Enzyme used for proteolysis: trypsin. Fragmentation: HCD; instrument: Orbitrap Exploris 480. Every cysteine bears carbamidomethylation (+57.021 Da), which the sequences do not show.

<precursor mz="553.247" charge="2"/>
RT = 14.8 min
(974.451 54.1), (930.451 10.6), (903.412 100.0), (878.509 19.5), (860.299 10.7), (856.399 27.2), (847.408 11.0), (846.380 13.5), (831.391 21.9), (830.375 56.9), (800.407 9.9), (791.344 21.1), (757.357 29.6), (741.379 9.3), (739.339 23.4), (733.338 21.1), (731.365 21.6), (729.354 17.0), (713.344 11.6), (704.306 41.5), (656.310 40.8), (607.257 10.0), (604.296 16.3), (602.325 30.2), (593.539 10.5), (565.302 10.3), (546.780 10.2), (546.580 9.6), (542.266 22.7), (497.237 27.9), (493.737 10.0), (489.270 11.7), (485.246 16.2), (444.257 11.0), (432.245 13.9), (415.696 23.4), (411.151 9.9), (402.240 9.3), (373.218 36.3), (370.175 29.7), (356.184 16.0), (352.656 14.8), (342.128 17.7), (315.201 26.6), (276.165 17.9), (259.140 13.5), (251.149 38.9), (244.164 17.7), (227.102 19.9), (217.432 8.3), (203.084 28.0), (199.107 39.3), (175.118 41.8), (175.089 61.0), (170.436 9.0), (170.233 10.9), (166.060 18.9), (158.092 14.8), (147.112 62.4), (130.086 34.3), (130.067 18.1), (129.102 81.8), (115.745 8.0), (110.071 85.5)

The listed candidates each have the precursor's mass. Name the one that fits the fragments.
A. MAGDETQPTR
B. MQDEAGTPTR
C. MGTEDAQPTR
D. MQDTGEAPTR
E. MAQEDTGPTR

Answer: A
Compare the matched b and y ions: 9 for A, 7 for B, 4 for C, 7 for D and 6 for E.

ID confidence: firm, 99%
Peak assignments: y1-NH3 = 158.092, a2 = 175.089, y1 = 175.118, b2 = 203.084, y2-NH3 = 259.140, y2 = 276.165, y3 = 373.218, y5 = 602.325, y6-H2O = 713.344, y6 = 731.365, y7 = 846.380, y8 = 903.412, y9 = 974.451